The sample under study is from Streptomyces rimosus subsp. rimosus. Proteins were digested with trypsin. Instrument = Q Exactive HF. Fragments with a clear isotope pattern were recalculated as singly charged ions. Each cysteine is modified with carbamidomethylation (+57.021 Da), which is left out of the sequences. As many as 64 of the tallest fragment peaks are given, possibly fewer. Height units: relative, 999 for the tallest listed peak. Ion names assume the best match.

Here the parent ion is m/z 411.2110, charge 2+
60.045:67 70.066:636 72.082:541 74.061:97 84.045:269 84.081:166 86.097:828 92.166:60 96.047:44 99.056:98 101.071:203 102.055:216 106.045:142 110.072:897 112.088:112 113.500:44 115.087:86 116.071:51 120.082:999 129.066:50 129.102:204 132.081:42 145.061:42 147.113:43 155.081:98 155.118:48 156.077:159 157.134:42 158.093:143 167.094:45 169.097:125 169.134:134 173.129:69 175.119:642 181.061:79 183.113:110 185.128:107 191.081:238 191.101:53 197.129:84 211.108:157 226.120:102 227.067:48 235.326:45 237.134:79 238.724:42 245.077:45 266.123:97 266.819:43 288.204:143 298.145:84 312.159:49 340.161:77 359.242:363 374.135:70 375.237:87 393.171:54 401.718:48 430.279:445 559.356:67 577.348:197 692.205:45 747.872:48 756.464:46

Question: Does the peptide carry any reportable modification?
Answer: None to report.

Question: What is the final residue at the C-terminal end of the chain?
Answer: Arginine, written R.

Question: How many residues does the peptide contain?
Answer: Number of residues: 7.

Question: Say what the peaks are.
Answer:
84.045 → imm. E-H2O
86.097 → imm. L/I
102.055 → a1+
112.088 → imm. R-NH3
120.082 → imm. F
158.093 → y1-NH3+
175.119 → y1+
227.067 → b2-H2O+
245.077 → b2+
288.204 → y2+
359.242 → y3+
374.135 → b3-H2O+
430.279 → y4+
577.348 → y5+

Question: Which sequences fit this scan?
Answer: EDFAAIR
Confidence: 95%
Alternative assignments: -

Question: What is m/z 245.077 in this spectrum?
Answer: m/z 245.077: b2+, the first 2 residues (ED), charge 1+.